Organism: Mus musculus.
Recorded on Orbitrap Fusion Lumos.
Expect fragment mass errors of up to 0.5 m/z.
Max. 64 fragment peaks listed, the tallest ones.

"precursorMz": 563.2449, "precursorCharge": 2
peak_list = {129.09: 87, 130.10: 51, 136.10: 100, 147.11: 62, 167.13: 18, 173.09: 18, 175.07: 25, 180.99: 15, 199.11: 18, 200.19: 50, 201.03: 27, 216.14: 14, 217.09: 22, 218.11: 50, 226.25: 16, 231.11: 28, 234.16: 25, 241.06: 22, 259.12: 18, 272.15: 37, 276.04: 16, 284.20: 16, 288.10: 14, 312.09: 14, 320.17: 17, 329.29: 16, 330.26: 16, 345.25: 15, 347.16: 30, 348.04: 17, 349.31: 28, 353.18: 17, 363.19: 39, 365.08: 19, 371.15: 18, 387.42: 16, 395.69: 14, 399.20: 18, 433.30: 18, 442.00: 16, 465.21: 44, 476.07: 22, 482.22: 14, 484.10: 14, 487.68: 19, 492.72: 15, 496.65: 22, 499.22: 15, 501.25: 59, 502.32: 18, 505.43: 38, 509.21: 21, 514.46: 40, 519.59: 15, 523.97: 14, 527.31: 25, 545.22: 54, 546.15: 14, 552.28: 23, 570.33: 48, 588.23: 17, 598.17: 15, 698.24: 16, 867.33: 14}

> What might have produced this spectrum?
1. EEAKS(ph)PGEAK, 99%

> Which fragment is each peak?
y(1)-H2O at 129.09, y(1) at 147.11, y(2)-H2O at 200.19, y(2) at 218.11, a(2) at 231.11, b(2)-H2O at 241.06, b(2) at 259.12, b(3)-H2O at 312.09, b(3) or y(3)-NH3 at 330.26, y(3) at 347.16, y(5) at 501.25, y(5)+i at 502.32, parent-H3PO4^2 at 514.46, b(5)-H3PO4 at 527.31, y(6)-H3PO4 at 570.33, y(7)-H3PO4 at 698.24, y(8) at 867.33

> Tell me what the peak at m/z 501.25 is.
Peak at m/z 501.25, assigned y(5): the last 5 residues (PGEAK), charge 1+.

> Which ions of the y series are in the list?
y1, y2, y3, y5 and y8.

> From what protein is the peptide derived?
Neurofilament heavy polypeptide (Nefh, P19246), residues 519 to 528.